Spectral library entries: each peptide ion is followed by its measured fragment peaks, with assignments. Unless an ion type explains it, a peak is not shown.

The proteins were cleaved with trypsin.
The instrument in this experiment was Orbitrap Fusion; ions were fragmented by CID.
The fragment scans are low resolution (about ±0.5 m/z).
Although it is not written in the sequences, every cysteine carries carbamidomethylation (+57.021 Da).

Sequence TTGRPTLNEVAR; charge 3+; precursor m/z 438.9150
m_z=185.16, abundance=14, ann=b(2)-18
m_z=203.19, abundance=12, ann=b(2)
m_z=246.23, abundance=5, ann=y(2)
m_z=345.25, abundance=9, ann=y(3)
m_z=364.32, abundance=8, ann=b(7)(2+)
m_z=474.29, abundance=6, ann=y(4)
m_z=556.88, abundance=100, ann=y(10)(2+)
m_z=588.44, abundance=9, ann=y(5)
m_z=589.51, abundance=3, ann=y(5)+i
m_z=727.40, abundance=4, ann=b(7)
Confidence: secure, 99%